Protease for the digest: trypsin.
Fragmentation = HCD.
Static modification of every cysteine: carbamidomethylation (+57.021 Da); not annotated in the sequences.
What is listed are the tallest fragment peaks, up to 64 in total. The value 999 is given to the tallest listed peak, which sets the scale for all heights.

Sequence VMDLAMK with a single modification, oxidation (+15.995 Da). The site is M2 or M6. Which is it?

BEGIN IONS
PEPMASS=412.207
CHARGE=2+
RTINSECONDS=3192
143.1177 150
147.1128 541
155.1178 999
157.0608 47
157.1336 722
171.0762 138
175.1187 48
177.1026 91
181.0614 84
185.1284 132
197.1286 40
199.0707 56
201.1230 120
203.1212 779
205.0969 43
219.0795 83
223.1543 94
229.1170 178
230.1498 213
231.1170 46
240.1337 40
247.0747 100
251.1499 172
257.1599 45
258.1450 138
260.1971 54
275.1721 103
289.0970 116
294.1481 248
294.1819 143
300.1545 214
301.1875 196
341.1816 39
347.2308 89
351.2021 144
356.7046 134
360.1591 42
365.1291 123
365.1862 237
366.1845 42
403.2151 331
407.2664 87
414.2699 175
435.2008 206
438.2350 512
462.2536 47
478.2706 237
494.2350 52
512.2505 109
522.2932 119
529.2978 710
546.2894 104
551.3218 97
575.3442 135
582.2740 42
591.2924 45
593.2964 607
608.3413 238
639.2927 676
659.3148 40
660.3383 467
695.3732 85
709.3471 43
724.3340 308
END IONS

y2 at 294.1481, y4 at 478.2706 and y5 at 593.2964 can be explained by M6 but not by M2. Assigned site M6: VMDLAM(+15.99)K.

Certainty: probable
Other contenders: VMDLSMK (outside chance)
Fragment matches, taking the likeliest candidate:
- 203.1212: a2
- 529.2978: y5-CH4SO
- 593.2964: y5
- 147.1128: y1
- 660.3383: y6-CH4SO
- 724.3340: y6
- 294.1481: y2
- 478.2706: y4
- 365.1862: y3
- 300.1545: DLA internal
- 230.1498: y2-CH4SO
- 301.1875: y3-CH4SO
- 414.2699: y4-CH4SO
- 512.2505: b5-H2O
- 231.1170: b2
- 360.1591: MDL internal
Further peaks fit a co-eluting peptide: QSGLSGFK, charge 2, m/z 412.22; its peaks: y2 294.1819, y3 351.2021, y4 438.2350, y5 551.3218, y6 608.3413, y7 695.3732